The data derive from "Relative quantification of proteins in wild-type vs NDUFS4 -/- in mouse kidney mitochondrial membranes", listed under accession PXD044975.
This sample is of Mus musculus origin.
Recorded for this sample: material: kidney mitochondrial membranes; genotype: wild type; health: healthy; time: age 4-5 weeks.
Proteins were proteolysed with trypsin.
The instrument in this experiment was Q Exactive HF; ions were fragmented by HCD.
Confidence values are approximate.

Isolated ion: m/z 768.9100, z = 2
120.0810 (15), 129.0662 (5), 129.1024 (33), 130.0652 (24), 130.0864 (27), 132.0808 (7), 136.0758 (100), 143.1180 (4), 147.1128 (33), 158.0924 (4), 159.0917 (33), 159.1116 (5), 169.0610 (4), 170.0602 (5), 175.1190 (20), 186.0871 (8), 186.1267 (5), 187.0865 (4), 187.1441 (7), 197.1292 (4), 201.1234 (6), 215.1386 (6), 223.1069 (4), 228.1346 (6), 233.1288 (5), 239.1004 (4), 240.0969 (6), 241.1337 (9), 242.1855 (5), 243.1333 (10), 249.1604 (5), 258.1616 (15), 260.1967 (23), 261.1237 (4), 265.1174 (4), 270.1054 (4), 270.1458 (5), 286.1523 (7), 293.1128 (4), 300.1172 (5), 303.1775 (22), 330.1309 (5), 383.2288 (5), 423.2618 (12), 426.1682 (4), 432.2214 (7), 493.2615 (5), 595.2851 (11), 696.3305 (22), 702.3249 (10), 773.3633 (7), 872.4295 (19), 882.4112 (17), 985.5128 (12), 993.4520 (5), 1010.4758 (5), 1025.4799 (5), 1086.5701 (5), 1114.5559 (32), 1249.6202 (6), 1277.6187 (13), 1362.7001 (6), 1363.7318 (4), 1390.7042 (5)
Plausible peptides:
  GMLREDAVLEYLK (99%)
Mods: none
Calculated monoisotopic mass: 1535.8018 Da
Precursor mass error: +2.4 ppm
Matched intensity: 52%
Bonds covered: 7 of 12
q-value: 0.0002
Source protein: Moesin (Msn, P26041)
Residues: 181-193
Organism: Mus musculus
Order not fixed by the main ion series: G1-D6
Fragment annotation: imm(Y) 136.0758; y1-H2O 129.1024; y1 147.1128; b10 1114.5559; y1-NH3 130.0864; y2 260.1967; b8 872.4295; b11 1277.6187; b9 985.5128; y3 423.2618; b6 702.3249; int(LE) 243.1333; int(RE) 286.1523; b7 773.3633; int(LE-CO) 215.1386; a12 1362.7001; a11 1249.6202; b12 1390.7042; y2-H2O 242.1855; b9++ 493.2615; int(EY) 293.1128; int(EY-CO) 265.1174